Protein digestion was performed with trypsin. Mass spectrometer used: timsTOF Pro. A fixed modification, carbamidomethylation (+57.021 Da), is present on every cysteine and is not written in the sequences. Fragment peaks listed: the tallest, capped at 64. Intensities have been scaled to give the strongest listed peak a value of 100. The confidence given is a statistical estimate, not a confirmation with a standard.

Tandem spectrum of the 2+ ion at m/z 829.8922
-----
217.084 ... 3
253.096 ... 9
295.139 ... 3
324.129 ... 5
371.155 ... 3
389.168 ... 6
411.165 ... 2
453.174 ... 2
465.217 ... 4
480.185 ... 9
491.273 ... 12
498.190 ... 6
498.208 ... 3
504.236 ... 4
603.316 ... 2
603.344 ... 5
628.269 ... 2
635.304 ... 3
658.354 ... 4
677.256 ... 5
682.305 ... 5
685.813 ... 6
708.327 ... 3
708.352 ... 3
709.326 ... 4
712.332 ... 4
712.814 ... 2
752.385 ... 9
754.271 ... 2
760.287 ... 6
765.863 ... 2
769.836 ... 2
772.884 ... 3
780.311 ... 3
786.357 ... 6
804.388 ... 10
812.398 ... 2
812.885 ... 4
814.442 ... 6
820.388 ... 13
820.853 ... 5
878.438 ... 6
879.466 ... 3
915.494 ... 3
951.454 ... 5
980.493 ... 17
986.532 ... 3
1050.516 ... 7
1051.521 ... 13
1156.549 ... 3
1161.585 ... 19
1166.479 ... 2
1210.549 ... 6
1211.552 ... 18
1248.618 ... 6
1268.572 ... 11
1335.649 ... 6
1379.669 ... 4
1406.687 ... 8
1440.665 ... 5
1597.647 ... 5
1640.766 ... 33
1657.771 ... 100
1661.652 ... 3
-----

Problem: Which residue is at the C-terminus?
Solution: K = lysine.

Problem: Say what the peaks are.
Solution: 253.096 [b2] | 324.129 [b3] | 411.165 [b4] | 480.185 [b5-H2O] | 498.190 [b5] | 504.236 [y4] | 603.316 [y5] | 635.304 [b12 2+] | 658.354 [internal PLFSNV] | 708.327 [b7] | 804.388 [y7] | 951.454 [y8] | 1161.585 [y10] | 1248.618 [y11] | 1335.649 [y12] | 1406.687 [y13]

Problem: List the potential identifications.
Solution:
1) DHASSPLFSNVNENK - 0.99
Probably mixed in: TDATGCATQM(+15.99)IDVTR, charge 2, m/z 828.37; its peaks: 389.168 [b4] | 603.344 [y5] | 677.256 [b7] | 878.438 [y7] | 1050.516 [y9] | 1166.479 [b11] | 1210.549 [y10]